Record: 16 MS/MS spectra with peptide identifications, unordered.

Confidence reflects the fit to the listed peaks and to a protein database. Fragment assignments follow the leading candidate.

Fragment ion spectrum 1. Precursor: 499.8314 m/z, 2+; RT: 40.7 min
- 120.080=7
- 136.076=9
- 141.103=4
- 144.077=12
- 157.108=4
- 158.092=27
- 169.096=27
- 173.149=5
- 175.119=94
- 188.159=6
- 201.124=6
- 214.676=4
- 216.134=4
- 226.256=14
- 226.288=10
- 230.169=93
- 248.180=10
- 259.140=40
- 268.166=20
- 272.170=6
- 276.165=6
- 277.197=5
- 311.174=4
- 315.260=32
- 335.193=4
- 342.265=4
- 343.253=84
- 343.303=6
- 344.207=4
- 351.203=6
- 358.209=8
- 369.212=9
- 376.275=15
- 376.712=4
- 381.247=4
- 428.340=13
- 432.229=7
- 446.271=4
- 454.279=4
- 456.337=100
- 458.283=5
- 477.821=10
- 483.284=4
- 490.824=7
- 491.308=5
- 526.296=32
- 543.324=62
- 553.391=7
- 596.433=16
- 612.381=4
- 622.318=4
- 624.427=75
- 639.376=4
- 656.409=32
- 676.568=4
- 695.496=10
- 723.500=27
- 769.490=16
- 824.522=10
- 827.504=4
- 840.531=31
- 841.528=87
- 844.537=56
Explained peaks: {"int PA-CO": 141.103, "y1-H2O": 157.108, "y1-NH3": 158.092, "int PA": 169.096, "y1": 175.119, "int VT": 201.124, "intact tag": 230.169, "y2-NH3": 259.140, "int PAV": 268.166, "y2": 276.165, "a1": 315.260, "b1": 343.253, "y3-NH3": 358.209, "int PAVT": 369.212, "int IPAV": 381.247, "a2": 428.340, "y4": 446.271, "b2": 456.337, "precursor-H2O²⁺": 490.824, "y5-NH3": 526.296, "y5": 543.324, "b3": 553.391, "a4": 596.433, "b4": 624.427, "y6-NH3": 639.376, "y6": 656.409, "a5": 695.496, "b5": 723.500}
Proposed sequence: [+229.1629]-LIPAVTR, high, 98%
Formula: C43[13C]4H84N11[15N]O11 | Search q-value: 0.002 | Taxon: Homo sapiens

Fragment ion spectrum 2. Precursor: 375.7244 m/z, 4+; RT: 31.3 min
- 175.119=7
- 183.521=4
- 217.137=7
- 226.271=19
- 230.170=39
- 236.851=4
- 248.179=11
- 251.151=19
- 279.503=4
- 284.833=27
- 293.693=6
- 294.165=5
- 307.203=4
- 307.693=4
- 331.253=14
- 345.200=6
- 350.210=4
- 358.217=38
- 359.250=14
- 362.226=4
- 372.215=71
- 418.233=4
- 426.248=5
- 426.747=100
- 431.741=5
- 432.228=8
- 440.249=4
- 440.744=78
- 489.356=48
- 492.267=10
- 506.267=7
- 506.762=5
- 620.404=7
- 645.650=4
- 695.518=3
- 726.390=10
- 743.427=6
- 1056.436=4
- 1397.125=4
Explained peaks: {"intact tag": 230.170, "b2²⁺": 251.151, "b5³⁺": 294.165, "b3²⁺": 307.693, "b1": 345.200, "y1-NH3": 359.250, "b4²⁺": 372.215, "b5-H2O²⁺": 431.741, "b5-NH3²⁺": 432.228, "b5²⁺": 440.744, "y2": 489.356, "b6²⁺": 506.267, "y3": 620.404, "b4-NH3": 726.390, "b4": 743.427}
Proposed sequence: [+229.1629]-DRLEHMLK[+229.1629], high, 99%
Formula: C60[13C]8H116N16[15N]2O17S | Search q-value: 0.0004 | Taxon: Homo sapiens

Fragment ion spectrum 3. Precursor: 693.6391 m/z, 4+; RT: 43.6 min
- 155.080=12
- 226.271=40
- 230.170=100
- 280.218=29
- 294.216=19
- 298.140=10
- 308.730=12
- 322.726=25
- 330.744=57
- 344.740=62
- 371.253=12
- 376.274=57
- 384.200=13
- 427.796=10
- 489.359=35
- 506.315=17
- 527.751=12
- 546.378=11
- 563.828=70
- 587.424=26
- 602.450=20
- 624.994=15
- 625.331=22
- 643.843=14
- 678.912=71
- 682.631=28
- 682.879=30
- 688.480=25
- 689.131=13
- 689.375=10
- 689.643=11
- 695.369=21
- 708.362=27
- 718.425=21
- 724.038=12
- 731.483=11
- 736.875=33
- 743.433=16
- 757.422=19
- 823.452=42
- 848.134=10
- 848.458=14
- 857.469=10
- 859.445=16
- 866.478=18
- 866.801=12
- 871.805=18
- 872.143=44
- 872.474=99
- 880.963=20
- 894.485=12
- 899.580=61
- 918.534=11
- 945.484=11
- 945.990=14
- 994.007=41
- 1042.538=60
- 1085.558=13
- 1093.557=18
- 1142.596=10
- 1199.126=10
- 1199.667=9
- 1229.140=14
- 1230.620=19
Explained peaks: {"int GP": 155.080, "intact tag": 230.170, "b1²⁺": 294.216, "int PAE": 298.140, "b2²⁺": 344.740, "y1": 376.274, "y2": 489.359, "b5²⁺": 506.315, "b6²⁺": 563.828, "b1": 587.424, "y3": 602.450, "b12³⁺": 624.994, "b12³⁺ M+1": 625.331, "b7²⁺": 643.843, "y10²⁺": 678.912, "b2": 688.480, "precursor-H2O⁴⁺": 689.131, "precursor-NH3⁴⁺": 689.375, "y16³⁺": 695.369, "b8²⁺": 708.362, "b15³⁺": 724.038, "y4": 731.483, "b9²⁺": 736.875, "y11²⁺": 743.433, "y12²⁺": 823.452, "y13²⁺": 880.963, "y6": 899.580, "y14²⁺": 945.484, "y14²⁺ M+1": 945.990, "y15²⁺": 994.007, "y16²⁺": 1042.538, "b15²⁺": 1085.558}
Proposed sequence: [+229.1629]-K[+229.1629]TPPEDC[+57.0215]EGPFRPAEILK[+229.1629], high, 99%
Formula: C116[13C]12H206N27[15N]3O35S | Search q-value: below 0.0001 | Taxon: Homo sapiens

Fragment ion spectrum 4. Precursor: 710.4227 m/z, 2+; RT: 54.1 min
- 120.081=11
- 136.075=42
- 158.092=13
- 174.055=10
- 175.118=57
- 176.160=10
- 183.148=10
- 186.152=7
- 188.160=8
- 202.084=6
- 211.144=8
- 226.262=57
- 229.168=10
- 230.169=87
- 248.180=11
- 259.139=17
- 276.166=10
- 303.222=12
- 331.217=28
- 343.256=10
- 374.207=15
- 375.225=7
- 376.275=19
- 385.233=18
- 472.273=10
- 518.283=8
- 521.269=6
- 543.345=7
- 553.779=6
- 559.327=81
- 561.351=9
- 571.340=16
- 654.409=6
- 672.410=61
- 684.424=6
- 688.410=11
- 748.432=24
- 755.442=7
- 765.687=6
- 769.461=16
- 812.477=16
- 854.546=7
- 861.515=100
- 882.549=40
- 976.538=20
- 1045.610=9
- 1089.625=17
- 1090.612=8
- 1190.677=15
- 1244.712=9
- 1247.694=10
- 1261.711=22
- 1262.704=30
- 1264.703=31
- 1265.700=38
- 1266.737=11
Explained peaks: {"Y immonium": 136.075, "y1-NH3": 158.092, "y1": 175.118, "int LP-CO": 183.148, "int LP": 211.144, "intact tag": 230.169, "y2-NH3": 259.139, "y2": 276.166, "a1": 303.222, "b1": 331.217, "int PIY": 374.207, "y4-NH3": 521.269, "b3": 559.327, "b4": 672.410, "y6": 748.432, "b5": 769.461, "a6": 854.546, "y7": 861.515, "b6": 882.549, "y8": 976.538, "b7": 1045.610, "y9": 1089.625}
Proposed sequence: [+229.1629]-TLDLPIYVTR, high, 99%
Formula: C63[13C]4H111N14[15N]O18 | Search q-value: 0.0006 | Taxon: Homo sapiens

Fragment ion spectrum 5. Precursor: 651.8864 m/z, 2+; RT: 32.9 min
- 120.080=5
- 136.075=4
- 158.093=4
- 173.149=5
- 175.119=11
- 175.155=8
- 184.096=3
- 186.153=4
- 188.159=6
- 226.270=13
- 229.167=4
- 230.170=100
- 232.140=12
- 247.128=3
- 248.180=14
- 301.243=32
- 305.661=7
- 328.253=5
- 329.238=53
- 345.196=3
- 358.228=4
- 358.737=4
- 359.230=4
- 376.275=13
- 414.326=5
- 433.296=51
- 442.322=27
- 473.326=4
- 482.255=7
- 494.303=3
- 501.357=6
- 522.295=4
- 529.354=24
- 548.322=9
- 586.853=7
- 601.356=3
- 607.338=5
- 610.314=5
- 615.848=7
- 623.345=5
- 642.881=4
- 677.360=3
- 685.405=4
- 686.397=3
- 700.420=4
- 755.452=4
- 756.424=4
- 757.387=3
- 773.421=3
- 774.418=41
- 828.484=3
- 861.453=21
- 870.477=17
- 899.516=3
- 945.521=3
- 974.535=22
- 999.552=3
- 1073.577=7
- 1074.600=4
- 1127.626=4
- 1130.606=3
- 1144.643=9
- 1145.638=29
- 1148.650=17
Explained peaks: {"intact tag": 230.170, "a1": 301.243, "b1": 329.238, "y1": 376.275, "a2": 414.326, "y2": 433.296, "b2": 442.322, "a3": 501.357, "b3": 529.354, "y3": 548.322, "precursor-H2O²⁺": 642.881, "y4": 677.360, "b5": 755.452, "y5-NH3": 757.387, "y5": 774.418, "y6": 861.453, "b6": 870.477, "y7": 974.535}
Proposed sequence: [+229.1629]-VLSPEDGK[+229.1629], high, 99%
Formula: C52[13C]8H101N11[15N]2O18 | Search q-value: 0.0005 | Taxon: Homo sapiens

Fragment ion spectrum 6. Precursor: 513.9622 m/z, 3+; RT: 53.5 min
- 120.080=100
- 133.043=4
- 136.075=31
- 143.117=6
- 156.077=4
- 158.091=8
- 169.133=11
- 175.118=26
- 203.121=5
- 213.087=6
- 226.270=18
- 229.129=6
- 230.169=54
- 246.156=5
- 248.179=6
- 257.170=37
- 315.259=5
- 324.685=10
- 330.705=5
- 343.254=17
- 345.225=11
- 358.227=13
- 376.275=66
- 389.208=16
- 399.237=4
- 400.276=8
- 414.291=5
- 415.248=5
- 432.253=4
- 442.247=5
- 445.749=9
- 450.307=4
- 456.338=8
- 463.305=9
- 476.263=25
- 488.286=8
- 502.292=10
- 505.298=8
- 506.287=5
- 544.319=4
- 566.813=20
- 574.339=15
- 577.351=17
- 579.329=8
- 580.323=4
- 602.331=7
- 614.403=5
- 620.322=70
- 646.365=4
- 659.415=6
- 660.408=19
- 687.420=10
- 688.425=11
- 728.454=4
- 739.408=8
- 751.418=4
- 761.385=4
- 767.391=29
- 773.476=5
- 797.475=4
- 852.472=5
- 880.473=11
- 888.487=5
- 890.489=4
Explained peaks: {"F immonium": 120.080, "intact tag": 230.169, "y2²⁺": 257.170, "y3²⁺": 330.705, "b1": 358.227, "y1": 376.275, "b2": 505.298, "b3": 620.322, "b4": 767.391, "b5": 880.473}
Proposed sequence: [+229.1629]-QFDFLFHK[+229.1629], high, 99%
Formula: C70[13C]8H112N14[15N]2O16 | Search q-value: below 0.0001 | Taxon: Homo sapiens

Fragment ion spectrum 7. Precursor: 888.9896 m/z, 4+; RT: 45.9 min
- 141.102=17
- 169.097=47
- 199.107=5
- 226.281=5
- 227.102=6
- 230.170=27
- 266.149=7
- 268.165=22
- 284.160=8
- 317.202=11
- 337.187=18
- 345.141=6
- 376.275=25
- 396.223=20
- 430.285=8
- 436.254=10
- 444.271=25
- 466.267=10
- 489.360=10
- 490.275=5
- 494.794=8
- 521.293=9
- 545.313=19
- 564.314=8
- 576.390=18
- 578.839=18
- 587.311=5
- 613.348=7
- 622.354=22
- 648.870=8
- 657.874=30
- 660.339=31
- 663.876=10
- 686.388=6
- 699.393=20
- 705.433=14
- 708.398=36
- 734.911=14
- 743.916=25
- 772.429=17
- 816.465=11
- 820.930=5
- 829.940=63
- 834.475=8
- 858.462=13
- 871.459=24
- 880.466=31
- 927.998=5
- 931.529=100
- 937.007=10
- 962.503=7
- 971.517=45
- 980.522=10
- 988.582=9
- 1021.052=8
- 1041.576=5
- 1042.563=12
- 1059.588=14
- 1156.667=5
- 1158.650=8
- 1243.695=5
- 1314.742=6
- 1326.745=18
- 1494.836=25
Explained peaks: {"int PA-CO": 141.102, "int PA": 169.097, "int TP": 199.107, "int PE": 227.102, "intact tag": 230.170, "int PAP": 266.149, "int VPA": 268.165, "int SVP": 284.160, "int PAPA": 337.187, "int TAGD": 345.141, "y1": 376.275, "int PAVQ": 396.223, "int PAPAV": 436.254, "b4²⁺": 444.271, "y6²⁺": 466.267, "y2": 489.360, "b5²⁺": 494.794, "y7-H2O²⁺": 521.293, "int PAPAVQ": 564.314, "y3": 576.390, "b7²⁺": 578.839, "b8-H2O²⁺": 613.348, "b8²⁺": 622.354, "b9-H2O²⁺": 648.870, "b9²⁺": 657.874, "y10²⁺": 663.876, "y11²⁺": 699.393, "y4": 705.433, "b10²⁺": 708.398, "b11-H2O²⁺": 734.911, "b11²⁺": 743.916, "b12²⁺": 772.429, "y5-H2O": 816.465, "b13-H2O²⁺": 820.930, "b13²⁺": 829.940, "y5": 834.475, "b14-H2O²⁺": 871.459, "b14²⁺": 880.466, "b15-H2O²⁺": 927.998, "y6": 931.529, "b15²⁺": 937.007, "b16-H2O²⁺": 971.517, "b16²⁺": 980.522, "b5": 988.582, "b17-H2O²⁺": 1021.052, "y7-H2O": 1041.576, "y7-NH3": 1042.563, "y7": 1059.588, "b7": 1156.667, "y8": 1158.650, "b8": 1243.695, "b9": 1314.742, "y10": 1326.745, "y12": 1494.836}
Proposed sequence: [+229.1629]-QK[+229.1629]GDTPASATAGDTLSVPAPAVQPEESLK[+229.1629], high, 99%
Formula: C146[13C]12H261N36[15N]3O52 | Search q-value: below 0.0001 | Taxon: Homo sapiens

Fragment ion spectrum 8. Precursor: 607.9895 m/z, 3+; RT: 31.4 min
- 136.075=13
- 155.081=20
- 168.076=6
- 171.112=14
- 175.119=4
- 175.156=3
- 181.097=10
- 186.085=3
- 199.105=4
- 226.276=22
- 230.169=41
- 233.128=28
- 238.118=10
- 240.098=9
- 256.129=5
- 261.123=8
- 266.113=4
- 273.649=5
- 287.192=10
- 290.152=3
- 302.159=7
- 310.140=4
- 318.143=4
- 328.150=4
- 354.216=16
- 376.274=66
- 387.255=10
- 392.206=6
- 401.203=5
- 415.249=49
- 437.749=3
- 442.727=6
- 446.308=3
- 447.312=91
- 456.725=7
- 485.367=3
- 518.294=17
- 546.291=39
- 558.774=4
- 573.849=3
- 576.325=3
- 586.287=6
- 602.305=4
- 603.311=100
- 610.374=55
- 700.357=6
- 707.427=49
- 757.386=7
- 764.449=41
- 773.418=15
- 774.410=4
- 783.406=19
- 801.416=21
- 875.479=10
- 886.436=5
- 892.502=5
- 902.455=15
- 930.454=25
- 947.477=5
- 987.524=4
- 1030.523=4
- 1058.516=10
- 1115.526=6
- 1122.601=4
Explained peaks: {"Y immonium": 136.075, "int GP": 155.081, "int PT-CO": 171.112, "int PT-H2O": 181.097, "int QG": 186.085, "int PT": 199.105, "intact tag": 230.169, "int PY-CO": 233.128, "int GPT-H2O": 238.118, "int GPT": 256.129, "int PY": 261.123, "b1": 287.192, "int PTE-H2O": 310.140, "int GPY": 318.143, "int PTE": 328.150, "y4²⁺": 354.216, "y1": 376.274, "a2": 387.255, "b2": 415.249, "y2": 447.312, "a3": 518.294, "b3": 546.291, "b4-NH3": 586.287, "precursor-NH3³⁺": 602.305, "b4": 603.311, "y3": 610.374, "b5": 700.357, "y4": 707.427, "y5": 764.449, "a6": 773.418, "b6-H2O": 783.406, "b6": 801.416, "y6-NH3": 875.479, "y6": 892.502, "a7": 902.455, "b7": 930.454, "a8": 1030.523, "b8": 1058.516, "b9": 1115.526, "y8": 1122.601}
Proposed sequence: [+229.1629]-GQMGPTEQGPYAK[+229.1629], high, 99%
Formula: C74[13C]8H130N18[15N]2O24S | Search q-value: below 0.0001 | Taxon: Homo sapiens

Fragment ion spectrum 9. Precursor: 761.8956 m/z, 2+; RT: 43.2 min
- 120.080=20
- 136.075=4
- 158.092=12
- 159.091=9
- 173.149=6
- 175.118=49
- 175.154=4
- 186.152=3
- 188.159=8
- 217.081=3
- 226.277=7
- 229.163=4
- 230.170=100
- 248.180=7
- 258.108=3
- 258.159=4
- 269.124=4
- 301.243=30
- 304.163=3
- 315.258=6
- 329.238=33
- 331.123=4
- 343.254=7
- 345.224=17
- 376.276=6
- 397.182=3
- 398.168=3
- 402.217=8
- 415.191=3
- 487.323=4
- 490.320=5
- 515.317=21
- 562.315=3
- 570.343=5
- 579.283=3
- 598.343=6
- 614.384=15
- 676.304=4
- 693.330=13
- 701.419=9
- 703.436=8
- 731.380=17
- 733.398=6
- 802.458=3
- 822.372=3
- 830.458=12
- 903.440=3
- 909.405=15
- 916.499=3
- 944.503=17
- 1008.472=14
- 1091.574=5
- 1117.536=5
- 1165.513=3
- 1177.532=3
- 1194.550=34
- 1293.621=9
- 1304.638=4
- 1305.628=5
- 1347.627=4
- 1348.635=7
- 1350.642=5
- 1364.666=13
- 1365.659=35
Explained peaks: {"F immonium": 120.080, "y1-NH3": 158.092, "W immonium": 159.091, "y1": 175.118, "int SE": 217.081, "intact tag": 230.170, "int QE": 258.108, "a1": 301.243, "y2": 304.163, "b1": 329.238, "int SEN": 331.123, "y3-NH3": 415.191, "a2": 487.323, "b2": 515.317, "y4": 579.283, "b3": 614.384, "y5-NH3": 676.304, "y5": 693.330, "b4": 701.419, "y6": 822.372, "b5": 830.458, "y7": 909.405, "b6": 944.503, "y8": 1008.472, "b7": 1091.574, "y9-NH3": 1177.532, "y9": 1194.550}
Proposed sequence: [+229.1629]-VWVSENFQER, high, 99%
Formula: C66[13C]4H104N17[15N]O20 | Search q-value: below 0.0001 | Taxon: Homo sapiens

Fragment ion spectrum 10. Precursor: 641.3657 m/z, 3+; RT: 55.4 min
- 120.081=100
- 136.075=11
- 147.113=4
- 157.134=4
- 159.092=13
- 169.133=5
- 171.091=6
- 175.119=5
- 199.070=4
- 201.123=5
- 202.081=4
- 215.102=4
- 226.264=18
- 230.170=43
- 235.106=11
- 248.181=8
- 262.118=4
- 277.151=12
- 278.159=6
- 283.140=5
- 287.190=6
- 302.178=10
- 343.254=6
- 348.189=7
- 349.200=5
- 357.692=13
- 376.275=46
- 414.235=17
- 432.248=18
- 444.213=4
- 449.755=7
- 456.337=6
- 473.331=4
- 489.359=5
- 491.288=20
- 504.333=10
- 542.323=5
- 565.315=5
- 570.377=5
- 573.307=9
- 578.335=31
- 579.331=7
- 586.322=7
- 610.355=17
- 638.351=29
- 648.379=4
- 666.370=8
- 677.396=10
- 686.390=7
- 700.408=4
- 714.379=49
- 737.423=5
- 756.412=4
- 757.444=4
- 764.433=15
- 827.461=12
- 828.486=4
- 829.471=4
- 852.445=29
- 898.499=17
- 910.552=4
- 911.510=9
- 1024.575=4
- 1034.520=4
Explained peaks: {"F immonium": 120.081, "intact tag": 230.170, "int FS": 235.106, "int PGQ": 283.140, "int LFS": 348.189, "y1": 376.275, "b2-H2O": 414.235, "b2": 432.248, "y3": 578.335, "b4": 586.322, "y4": 677.396, "b5": 714.379, "y5": 764.433, "b6": 827.461, "b7": 898.499, "y6": 911.510, "y7": 1024.575}
Proposed sequence: [+229.1629]-MAPGQLALFSVSDK[+229.1629], high, 99%
Formula: C81[13C]8H146N18[15N]2O24S | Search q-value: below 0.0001 | Taxon: Homo sapiens

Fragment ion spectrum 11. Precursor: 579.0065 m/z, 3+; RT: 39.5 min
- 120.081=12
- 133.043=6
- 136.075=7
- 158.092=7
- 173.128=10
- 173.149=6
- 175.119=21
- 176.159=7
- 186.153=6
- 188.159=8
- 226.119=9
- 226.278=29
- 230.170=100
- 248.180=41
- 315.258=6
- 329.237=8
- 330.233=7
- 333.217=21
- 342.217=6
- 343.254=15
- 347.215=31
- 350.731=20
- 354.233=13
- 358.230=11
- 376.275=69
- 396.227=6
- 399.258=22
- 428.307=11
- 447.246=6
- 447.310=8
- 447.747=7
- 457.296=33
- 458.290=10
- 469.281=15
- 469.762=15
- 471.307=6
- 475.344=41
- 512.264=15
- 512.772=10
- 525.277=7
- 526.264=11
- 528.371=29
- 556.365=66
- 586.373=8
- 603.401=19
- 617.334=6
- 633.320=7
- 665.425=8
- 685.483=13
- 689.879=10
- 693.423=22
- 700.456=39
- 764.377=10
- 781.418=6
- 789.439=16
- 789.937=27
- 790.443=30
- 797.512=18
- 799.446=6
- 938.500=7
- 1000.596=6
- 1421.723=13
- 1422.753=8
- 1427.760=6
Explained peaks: {"int PQ": 226.119, "intact tag": 230.170, "a1": 315.258, "y4-NH3²⁺": 342.217, "b1": 343.254, "b4²⁺": 347.215, "y4²⁺": 350.731, "y1": 376.275, "y5²⁺": 399.258, "b2": 457.296, "b6²⁺": 469.762, "y2": 475.344, "a3": 528.371, "b3": 556.365, "y3-NH3": 586.373, "y3": 603.401, "a4": 665.425, "b4": 693.423, "y4": 700.456, "y5": 797.512, "b6": 938.500}
Proposed sequence: [+229.1629]-LNVHMNPPQVK[+229.1629], high, 99%
Formula: C72[13C]8H133N19[15N]2O19S | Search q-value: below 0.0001

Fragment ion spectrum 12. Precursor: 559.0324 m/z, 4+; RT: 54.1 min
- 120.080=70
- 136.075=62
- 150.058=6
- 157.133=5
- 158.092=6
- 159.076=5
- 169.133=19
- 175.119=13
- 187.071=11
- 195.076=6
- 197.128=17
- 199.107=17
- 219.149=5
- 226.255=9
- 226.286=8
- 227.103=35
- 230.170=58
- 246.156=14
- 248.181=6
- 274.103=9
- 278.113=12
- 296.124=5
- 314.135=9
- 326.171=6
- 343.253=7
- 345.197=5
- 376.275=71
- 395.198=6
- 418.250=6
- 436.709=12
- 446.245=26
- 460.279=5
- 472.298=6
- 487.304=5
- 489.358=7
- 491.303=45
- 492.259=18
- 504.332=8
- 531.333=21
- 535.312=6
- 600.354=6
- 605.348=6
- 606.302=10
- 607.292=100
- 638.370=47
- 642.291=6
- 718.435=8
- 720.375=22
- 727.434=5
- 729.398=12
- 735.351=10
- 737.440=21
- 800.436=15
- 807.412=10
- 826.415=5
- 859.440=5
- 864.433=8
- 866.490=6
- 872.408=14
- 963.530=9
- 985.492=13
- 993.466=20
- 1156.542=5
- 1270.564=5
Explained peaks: {"F immonium": 120.080, "Y immonium": 136.075, "int GE-CO": 159.076, "int GE": 187.071, "int PE-CO": 199.107, "int PE": 227.103, "intact tag": 230.170, "y2²⁺": 246.156, "int SGE": 274.103, "int YN": 278.113, "int PEV": 326.171, "y1": 376.275, "y2": 491.303, "b2": 492.259, "b3": 607.292, "y3": 638.370, "b4": 720.375, "y4": 737.440, "b5": 807.412, "b6": 864.433, "y5": 866.490, "y6": 963.530, "b7": 993.466, "b8": 1156.542, "b9": 1270.564}
Proposed sequence: [+229.1629]-FDDLSGEYNPEVFDK[+229.1629], high, 99%
Formula: C96[13C]8H151N19[15N]2O33 | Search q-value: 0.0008 | Taxon: Homo sapiens

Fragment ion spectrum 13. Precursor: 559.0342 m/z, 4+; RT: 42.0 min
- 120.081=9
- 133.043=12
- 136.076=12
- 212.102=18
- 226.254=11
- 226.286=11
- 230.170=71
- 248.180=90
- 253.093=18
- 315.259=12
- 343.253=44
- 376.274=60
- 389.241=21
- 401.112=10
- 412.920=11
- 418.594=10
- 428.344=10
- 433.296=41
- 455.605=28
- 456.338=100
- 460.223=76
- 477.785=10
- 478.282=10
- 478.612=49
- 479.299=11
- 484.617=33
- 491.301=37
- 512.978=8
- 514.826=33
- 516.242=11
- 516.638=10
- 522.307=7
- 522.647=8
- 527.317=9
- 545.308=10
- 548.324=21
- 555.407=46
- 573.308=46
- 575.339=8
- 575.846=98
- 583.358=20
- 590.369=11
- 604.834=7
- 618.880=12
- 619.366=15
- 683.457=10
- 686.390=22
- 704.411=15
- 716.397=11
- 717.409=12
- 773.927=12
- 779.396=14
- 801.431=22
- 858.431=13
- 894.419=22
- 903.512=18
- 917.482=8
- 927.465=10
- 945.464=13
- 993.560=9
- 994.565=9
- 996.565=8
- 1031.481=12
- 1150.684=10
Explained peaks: {"C(cam) immonium": 133.043, "intact tag": 230.170, "a1": 315.259, "b1": 343.253, "y1": 376.274, "a2": 428.344, "y2": 433.296, "b2": 456.338, "y7²⁺": 516.242, "y3": 548.324, "b3": 555.407, "y4": 619.366, "b4": 683.457, "y5": 779.396, "y6": 894.419, "y7": 1031.481}
Proposed sequence: [+229.1629]-LLVQEC[+57.0215]MVHDC[+57.0215]ADGK[+229.1629], high, 99%
Formula: C88[13C]8H159N23[15N]2O29S3 | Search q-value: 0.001 | Taxon: Homo sapiens

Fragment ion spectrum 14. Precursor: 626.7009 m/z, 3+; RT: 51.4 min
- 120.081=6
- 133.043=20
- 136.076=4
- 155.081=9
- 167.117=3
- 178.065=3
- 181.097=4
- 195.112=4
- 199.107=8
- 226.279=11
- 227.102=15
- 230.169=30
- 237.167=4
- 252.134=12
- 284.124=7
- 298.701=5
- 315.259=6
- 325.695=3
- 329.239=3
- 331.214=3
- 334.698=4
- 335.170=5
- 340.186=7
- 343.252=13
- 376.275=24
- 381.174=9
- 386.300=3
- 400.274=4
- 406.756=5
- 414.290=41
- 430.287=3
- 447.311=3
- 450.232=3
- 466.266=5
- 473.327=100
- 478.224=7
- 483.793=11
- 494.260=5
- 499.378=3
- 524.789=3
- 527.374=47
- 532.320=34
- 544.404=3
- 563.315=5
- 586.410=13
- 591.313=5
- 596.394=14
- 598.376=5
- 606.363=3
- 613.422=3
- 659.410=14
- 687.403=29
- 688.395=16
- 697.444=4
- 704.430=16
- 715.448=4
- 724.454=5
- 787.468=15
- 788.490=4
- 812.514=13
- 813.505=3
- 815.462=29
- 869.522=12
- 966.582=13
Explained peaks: {"C(cam) immonium": 133.043, "int PG": 155.081, "int PP-CO": 167.117, "int PP": 195.112, "int PE-CO": 199.107, "int PE": 227.102, "intact tag": 230.169, "y2²⁺": 237.167, "int PPG": 252.134, "int GPE": 284.124, "a1": 315.259, "int PEL": 340.186, "b1": 343.252, "y1": 376.275, "int PGPE": 381.174, "a2": 386.300, "y5²⁺": 406.756, "b2": 414.290, "y2": 473.327, "int PPGPE": 478.224, "y7²⁺": 483.793, "int PGPEL": 494.260, "a3": 499.378, "b3": 527.374, "y8²⁺": 532.320, "y3": 586.410, "int PPGPEL": 591.313, "a4": 659.410, "b4": 687.403, "y4-H2O": 697.444, "y4": 715.448, "a5": 787.468, "b5": 815.462, "y6": 869.522, "y7": 966.582}
Proposed sequence: [+229.1629]-LALC[+57.0215]QPPGPELPK[+229.1629], high, 99%
Formula: C80[13C]8H146N18[15N]2O22S | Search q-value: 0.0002 | Taxon: Homo sapiens

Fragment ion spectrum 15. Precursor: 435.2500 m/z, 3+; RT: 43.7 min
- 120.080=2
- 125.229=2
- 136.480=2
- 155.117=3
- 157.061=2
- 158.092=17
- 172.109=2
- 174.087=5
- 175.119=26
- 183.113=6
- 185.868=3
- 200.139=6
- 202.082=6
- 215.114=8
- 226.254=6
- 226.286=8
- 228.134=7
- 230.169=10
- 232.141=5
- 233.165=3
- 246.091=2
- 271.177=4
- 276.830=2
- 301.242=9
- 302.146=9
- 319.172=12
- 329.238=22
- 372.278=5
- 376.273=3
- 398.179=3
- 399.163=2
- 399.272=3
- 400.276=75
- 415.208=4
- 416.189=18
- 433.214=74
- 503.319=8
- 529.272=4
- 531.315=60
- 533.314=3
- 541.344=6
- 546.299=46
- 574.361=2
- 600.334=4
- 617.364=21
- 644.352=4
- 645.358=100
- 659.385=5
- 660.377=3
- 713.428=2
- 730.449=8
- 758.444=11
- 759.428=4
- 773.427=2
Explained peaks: {"y1-NH3": 158.092, "int NS-CO": 174.087, "y1": 175.119, "int NI-CO": 200.139, "int NS": 202.082, "y2-NH3": 215.114, "int NI": 228.134, "intact tag": 230.169, "y2": 232.141, "int MN": 246.091, "a1": 301.242, "y3-NH3": 302.146, "y3": 319.172, "b1": 329.238, "a2": 372.278, "b2": 400.276, "y4-H2O": 415.208, "y4-NH3": 416.189, "y4": 433.214, "a3": 503.319, "y5-NH3": 529.272, "b3": 531.315, "y5": 546.299, "a4": 617.364, "b4": 645.358, "y6": 659.385, "a5": 730.449, "b5": 758.444, "y7": 773.427}
Proposed sequence: [+229.1629]-VAMNILNSGR, high, 99%
Formula: C52[13C]4H99N16[15N]O16S | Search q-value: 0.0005 | Taxon: Homo sapiens

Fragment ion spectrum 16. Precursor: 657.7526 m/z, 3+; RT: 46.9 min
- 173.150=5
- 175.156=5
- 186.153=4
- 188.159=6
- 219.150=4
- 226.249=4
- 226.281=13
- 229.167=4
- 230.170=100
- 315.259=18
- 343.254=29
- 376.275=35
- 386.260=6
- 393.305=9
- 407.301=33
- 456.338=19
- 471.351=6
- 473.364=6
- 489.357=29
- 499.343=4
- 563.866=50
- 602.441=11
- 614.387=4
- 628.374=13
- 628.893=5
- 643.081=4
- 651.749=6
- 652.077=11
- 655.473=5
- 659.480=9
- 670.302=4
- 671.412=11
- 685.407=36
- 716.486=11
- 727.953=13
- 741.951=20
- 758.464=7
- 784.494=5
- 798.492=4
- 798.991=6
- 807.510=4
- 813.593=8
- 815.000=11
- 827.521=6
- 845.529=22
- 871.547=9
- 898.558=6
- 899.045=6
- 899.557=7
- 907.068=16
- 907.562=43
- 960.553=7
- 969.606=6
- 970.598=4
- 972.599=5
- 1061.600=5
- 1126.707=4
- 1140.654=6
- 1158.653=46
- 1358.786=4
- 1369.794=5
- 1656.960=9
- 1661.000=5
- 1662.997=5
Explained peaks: {"intact tag": 230.170, "a1": 315.259, "b1": 343.254, "y1": 376.275, "b3²⁺": 407.301, "b2": 456.338, "y2-H2O": 471.351, "y2": 489.357, "b6²⁺": 563.866, "y3": 602.441, "precursor-H2O³⁺": 651.749, "precursor-NH3³⁺": 652.077, "int PTDENL": 670.302, "b8²⁺": 685.407, "y4": 716.486, "b9²⁺": 741.951, "y9²⁺": 758.464, "b10²⁺": 798.492, "b10²⁺ M+1": 798.991, "b3": 813.593, "y10²⁺": 815.000, "y5-H2O": 827.521, "y5": 845.529, "y6": 960.553, "y7": 1061.600, "y8-H2O": 1140.654, "y8": 1158.653, "b8": 1369.794}
Proposed sequence: [+229.1629]-ILK[+229.1629]PTDENLLK[+229.1629], high, 99%
Formula: C82[13C]12H162N17[15N]3O24 | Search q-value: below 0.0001 | Taxon: Homo sapiens

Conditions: This sample is of Homo sapiens origin. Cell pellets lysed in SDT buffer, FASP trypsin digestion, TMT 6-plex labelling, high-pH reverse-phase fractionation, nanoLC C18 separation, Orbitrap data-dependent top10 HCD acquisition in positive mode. Enzymatic digestion was performed using trypsin. MS2 spectra: HCD, acquired on Orbitrap Fusion.